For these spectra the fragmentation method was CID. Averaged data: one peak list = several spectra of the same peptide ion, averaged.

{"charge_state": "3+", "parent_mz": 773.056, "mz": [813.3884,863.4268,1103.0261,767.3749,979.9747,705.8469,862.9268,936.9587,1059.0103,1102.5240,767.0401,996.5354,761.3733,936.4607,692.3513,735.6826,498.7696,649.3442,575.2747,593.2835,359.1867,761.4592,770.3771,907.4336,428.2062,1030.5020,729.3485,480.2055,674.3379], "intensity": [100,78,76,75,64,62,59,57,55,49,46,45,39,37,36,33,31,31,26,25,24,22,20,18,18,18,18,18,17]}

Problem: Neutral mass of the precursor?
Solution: In daltons, 2316.146, from (m/z − 1.00728) × 3.

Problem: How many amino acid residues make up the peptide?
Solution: Its length is 21 residues.

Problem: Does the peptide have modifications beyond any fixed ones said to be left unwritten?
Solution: None to report.

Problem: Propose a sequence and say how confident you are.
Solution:
* ISGTSFVSQPDAMPLHYPLEK [0.99]

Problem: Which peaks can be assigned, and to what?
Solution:
b4 359.1867
b5-H2O 428.2062
y8^2+ 498.7696
b6-H2O 575.2747
b6 593.2835
y5 649.3442
b7-H2O 674.3379
b7 692.3513
y12^2+ 705.8469
b8-H2O 761.3733
prec-H2O^3+ 767.0401
prec-NH3^3+ 767.3749
y14^2+ 813.3884
y15^2+ 862.9268
y15^2+ 13C 863.4268
b9 907.4336
y16^2+ 936.4607
y16^2+ 13C 936.9587
y17^2+ 979.9747
y8 996.5354
y18^2+ 1030.5020
y19^2+ 1059.0103
y20^2+ 1102.5240
y20^2+ 13C 1103.0261

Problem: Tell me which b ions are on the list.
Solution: b4, b6, b7 and b9.

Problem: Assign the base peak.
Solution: The signal at m/z 813.3884 is annotated y14^2+: the last 14 residues (SQPDAMPLHYPLEK), charge 2+.

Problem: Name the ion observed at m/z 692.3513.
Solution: m/z: 692.3513 | Ion: b7 | Description: the first 7 residues (ISGTSFV), charge 1+

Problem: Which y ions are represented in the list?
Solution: y5, y8, y12, y14, y15, y16, y17, y18, y19 and y20.